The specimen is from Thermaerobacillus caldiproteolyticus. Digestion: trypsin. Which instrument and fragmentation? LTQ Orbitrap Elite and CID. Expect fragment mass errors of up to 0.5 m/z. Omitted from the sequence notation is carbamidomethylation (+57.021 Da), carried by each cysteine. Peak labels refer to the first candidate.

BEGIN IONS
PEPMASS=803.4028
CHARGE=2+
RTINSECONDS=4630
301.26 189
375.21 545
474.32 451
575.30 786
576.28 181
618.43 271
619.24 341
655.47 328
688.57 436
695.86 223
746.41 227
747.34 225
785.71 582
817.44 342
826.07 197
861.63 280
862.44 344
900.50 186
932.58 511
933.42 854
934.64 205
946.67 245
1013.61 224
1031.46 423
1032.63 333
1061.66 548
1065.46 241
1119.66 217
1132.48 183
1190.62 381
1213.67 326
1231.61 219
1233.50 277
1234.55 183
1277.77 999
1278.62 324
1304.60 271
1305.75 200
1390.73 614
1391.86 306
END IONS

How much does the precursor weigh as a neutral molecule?
Neutral mass = 2 × (m/z − 1.00728) = 1604.791 Da.

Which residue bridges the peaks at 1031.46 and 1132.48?
The spacing comes out at 101.02. That corresponds to threonine (T), residue mass 101.05.

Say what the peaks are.
- 375.21: y3+ +LSR
- 474.32: y4+ +V
- 575.30: y5+ +T
- 688.57: y6+ +L
- 817.44: y7+ +E
- 946.67: y8+ +E
- 1061.66: y9+ +D
- 1190.62: y10+ +E
- 1277.77: y11+ +S
- 1390.73: y12+ +L
- 695.86: y12++
- 1031.46: b9+
- 1132.48: b10+ +T
- 1231.61: b11+ +V
- 900.50: b8-H2O+
- 1013.61: b9-H2O+
- 1213.67: b11-H2O+
- 301.26: a3+
- 576.28: y5+ 13C
- 1032.63: b9+ 13C
- 1278.62: y11+ 13C
- 1391.86: y12+ 13C

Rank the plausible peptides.
#1 SQLSEDEELTVLSR: 99%

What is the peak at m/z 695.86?
Ion: y12++. m/z: 695.86. Corresponds to the last 12 residues (LSEDEELTVLSR), charge 2+.